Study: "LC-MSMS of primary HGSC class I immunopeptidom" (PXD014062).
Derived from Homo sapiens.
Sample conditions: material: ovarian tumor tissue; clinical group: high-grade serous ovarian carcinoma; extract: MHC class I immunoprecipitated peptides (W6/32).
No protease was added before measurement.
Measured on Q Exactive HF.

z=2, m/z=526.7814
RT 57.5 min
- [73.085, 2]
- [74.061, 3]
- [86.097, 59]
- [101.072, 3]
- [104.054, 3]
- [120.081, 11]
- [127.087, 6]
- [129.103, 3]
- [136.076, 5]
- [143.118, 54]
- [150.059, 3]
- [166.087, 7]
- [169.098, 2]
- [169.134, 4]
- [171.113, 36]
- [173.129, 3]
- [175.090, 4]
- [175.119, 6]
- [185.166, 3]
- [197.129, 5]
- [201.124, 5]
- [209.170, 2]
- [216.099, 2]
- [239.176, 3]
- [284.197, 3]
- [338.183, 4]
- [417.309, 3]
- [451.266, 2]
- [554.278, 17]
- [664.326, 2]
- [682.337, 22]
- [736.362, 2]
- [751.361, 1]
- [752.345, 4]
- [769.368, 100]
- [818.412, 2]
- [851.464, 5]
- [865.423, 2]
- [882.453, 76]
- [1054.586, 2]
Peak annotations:
175.119 → y(1) +R
338.183 → y(2) +Y
451.266 → y(3) +I
554.278 → y(4) +C
682.337 → y(5) +Q
769.368 → y(6) +S
882.453 → y(7) +I
171.113 → b(2) +AV
284.197 → b(3) +I
751.361 → y(6)-18
752.345 → y(6)-17
865.423 → y(7)-17
143.118 → a(2)
173.129 → internal IS-28
201.124 → internal IS
216.099 → internal SQ
86.097 → Imm-L/I
101.072 → Imm-Q
136.076 → Imm-Y
Proposed peptides:
  AVISQCIYR (prob. 99%)
Modifications: none
Formula: C46H77N13O13S
Calculated mass: 1051.5485 Da
Precursor error: -0.2 ppm
Explained intensity: 84%
Backbone bonds with an ion: 7 of 8
Protein: ATPase family AAA domain-containing protein 2 (ATAD2, Q6PL18)
Precursor neutral mass: 1051.548 Da
Order not shown by the fragments: A1-V2